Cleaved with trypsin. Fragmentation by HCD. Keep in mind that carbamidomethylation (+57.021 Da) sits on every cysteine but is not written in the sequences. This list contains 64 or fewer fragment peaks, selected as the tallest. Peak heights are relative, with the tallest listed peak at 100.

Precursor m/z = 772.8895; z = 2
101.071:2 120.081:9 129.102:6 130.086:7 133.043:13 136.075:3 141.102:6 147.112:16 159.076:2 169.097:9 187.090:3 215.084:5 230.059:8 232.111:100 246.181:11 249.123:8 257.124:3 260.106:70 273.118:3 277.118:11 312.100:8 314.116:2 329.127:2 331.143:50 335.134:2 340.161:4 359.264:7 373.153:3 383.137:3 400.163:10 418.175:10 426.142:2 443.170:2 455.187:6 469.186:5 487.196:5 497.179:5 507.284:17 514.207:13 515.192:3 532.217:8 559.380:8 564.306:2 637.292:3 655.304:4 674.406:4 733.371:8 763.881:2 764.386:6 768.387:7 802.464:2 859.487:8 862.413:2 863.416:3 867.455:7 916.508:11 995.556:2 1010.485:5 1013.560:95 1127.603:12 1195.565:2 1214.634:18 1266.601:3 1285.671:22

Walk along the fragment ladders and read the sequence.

Precursor neutral mass is 1543.764 Da (m/z 772.8895, charge state 2+).

y-ion series, C-terminus onward, starting at 19.018 (water plus a proton):
y1 147.112: +128.094 = K
y2 246.181: +99.069 = V
y3 359.264: +113.083 = L/I
y5 559.380: +200.116 = a gap (could be L/I + S, or T + V, in either order)
y6 674.406: +115.026 = D
y7 802.464: +128.058 = Q
y8 859.487: +57.023 = G
y9 916.508: +57.021 = G
y10 1013.560: +97.052 = P
y11 1127.603: +114.043 = N
y12 1214.634: +87.031 = S
y13 1285.671: +71.037 = A
What is left from the last y ion to MH+: 259.10 = a gap (could be C(+57.02) + V, or M + Q, in either order)

b ions in order from the N-terminus, measured from a proton (1.007):
b2 260.106: +259.099 = a gap (could be C(+57.02) + V, or M + Q, in either order)
b3 331.143: +71.037 = A
b4 418.175: +87.032 = S
b5 532.217: +114.042 = N

Sequence with mass gaps: [gap 259.099]ASNPGGQD[gap 200.116]LVK. L is written for L/I.

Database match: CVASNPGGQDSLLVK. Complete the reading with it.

The gap of 259.099 is C[Carbamidomethyl]V, calculated 259.099.
The gap of 200.116 is SL, calculated 200.116.
Whole peptide: calculated 1543.766 Da, measured 1543.764.

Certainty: 99%
Fragment annotation:
mz,ion
101.071,imm Q
129.102,y1-H2O
130.086,y1-NH3
133.043,a1
147.112,y1
159.076,int. AS
232.111,a2
246.181,y2
260.106,b2
273.118,int. ASN
331.143,b3
340.161,int. PGGQ
359.264,y3
400.163,b4-H2O
418.175,b4
455.187,int. PGGQD
507.284,y10++
514.207,b5-H2O
515.192,b5-NH3
532.217,b5
559.380,y5
564.306,y11++
674.406,y6
763.881,parent-H2O++
802.464,y7
859.487,y8
916.508,y9
995.556,y10-H2O
1013.560,y10
1127.603,y11
1214.634,y12
1285.671,y13